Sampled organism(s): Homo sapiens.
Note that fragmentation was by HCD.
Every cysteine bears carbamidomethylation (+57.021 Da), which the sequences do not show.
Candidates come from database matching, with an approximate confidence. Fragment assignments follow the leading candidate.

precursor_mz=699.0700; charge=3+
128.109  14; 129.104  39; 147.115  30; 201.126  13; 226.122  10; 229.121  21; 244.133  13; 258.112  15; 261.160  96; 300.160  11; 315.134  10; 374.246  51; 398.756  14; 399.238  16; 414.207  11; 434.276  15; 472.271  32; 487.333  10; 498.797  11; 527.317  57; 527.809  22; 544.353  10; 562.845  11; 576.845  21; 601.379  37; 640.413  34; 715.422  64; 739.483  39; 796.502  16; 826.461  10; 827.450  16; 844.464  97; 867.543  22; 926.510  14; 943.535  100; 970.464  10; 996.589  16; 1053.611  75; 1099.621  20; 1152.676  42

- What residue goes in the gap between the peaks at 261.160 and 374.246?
  The gap comes to 113.086. The residue that fits is leucine or isoleucine (L/I), residue mass 113.084.

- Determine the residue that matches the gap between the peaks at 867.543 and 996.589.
  Here the gap is 129.046, a match for glutamate (E) with its residue mass of 129.043.

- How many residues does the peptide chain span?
  Length: 21 residues.

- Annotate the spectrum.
  147.115 y1 | 261.160 y2 | 374.246 y3 | 487.333 y4 | 544.353 y5 | 601.379 y6 | 715.422 y7 | 844.464 y8 | 943.535 y9 | 472.271 y9^2+ | 1099.621 y11 | 640.413 b6 | 739.483 b7 | 796.502 b8 | 398.756 b8^2+ | 867.543 b9 | 434.276 b9^2+ | 996.589 b10 | 498.797 b10^2+ | 1053.611 b11 | 1152.676 b12 | 576.845 b12^2+ | 129.104 y1-H2O | 244.133 y2-NH3 | 826.461 y8-H2O | 926.510 y9-NH3 | 201.126 internal DL-CO | 229.121 internal DL | 258.112 internal GAE | 300.160 internal ADL | 315.134 internal GAEG

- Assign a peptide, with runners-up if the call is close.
  KADLVIVGAEGVVENGGIINK
Confidence: secure, 99%

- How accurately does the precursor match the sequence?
  m/z calculated: 699.0634. Resulting error: +9.4 ppm.

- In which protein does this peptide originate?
  Translation initiation factor eIF2B subunit alpha (EIF2B1, Q14232), residues 189 to 209.